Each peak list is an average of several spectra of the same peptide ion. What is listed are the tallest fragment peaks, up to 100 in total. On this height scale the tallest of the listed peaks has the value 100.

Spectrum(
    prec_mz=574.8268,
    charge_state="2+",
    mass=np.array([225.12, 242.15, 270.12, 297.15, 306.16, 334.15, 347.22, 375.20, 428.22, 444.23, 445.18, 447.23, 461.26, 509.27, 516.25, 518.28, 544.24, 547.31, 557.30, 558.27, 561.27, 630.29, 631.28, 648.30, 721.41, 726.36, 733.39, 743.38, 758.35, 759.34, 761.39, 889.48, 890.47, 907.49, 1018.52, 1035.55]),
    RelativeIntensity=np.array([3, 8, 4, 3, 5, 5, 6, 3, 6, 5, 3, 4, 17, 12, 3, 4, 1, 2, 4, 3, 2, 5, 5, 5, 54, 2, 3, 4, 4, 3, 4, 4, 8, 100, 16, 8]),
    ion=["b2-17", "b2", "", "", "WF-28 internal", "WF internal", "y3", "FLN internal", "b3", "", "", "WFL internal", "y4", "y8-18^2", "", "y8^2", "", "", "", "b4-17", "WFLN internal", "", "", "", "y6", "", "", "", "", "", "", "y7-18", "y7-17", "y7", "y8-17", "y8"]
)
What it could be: {"LQWFLNSIK": "99%"}
Calculated monoisotopic mass: 1147.6390 Da

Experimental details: Sampled organism(s): Zea mays. Tandem mass spectra were obtained by CID.